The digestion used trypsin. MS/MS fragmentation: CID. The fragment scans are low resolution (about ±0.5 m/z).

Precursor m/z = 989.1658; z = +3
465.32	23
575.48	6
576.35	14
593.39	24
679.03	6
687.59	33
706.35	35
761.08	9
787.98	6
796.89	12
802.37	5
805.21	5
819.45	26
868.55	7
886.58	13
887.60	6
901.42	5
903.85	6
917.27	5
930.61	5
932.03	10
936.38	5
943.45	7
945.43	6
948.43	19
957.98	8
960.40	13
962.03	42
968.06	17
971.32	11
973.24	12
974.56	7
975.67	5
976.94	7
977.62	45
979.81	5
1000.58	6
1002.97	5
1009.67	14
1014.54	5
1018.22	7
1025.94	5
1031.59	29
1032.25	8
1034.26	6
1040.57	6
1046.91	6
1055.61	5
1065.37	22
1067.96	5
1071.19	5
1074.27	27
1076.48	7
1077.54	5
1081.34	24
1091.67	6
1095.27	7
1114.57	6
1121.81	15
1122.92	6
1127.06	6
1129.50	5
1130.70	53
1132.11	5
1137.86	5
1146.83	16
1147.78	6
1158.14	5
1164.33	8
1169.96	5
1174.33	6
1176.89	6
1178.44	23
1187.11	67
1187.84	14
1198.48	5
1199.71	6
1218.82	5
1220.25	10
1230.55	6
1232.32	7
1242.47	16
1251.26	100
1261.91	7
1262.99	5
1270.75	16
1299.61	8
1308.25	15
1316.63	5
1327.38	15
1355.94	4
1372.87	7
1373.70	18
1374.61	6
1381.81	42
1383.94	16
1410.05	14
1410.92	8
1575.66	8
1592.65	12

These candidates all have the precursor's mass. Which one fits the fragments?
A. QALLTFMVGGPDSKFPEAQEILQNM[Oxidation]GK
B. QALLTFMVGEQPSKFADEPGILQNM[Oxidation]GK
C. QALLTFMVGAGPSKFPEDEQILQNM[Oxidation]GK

Candidate A: QALLTFMVGGPDSKFPEAQEILQNM[Oxidation]GK. Looking at matched b and y ions, we get 34 for A, 23 for B and 25 for C.

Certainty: firm, 99%
Peak annotations: [(1251.26, "b23++"), (1187.11, "b22++"), (1130.70, "b21++"), (1381.81, "b25++"), (706.35, "y6"), (687.59, "y12++"), (1031.59, "y19++"), (1074.27, "b20++"), (819.45, "y7"), (593.39, "y5"), (1081.34, "y20++"), (465.32, "y4"), (948.43, "y8"), (1373.70, "y12"), (1270.75, "y23++"), (1383.94, "y25++"), (1146.83, "y21++"), (1121.81, "b21-H2O++"), (1327.38, "y24++"), (1308.25, "b24++"), (576.35, "y5-NH3"), (1009.67, "b19++"), (886.58, "b8-H2O"), (796.89, "b15++"), (1220.25, "y22++"), (761.08, "y13++"), (868.55, "y15++"), (1076.48, "y9"), (974.56, "y17++"), (887.60, "b8-H2O M+1"), (1374.61, "y12 M+1"), (1230.55, "b12"), (1002.97, "y18++"), (1077.54, "y9 M+1")]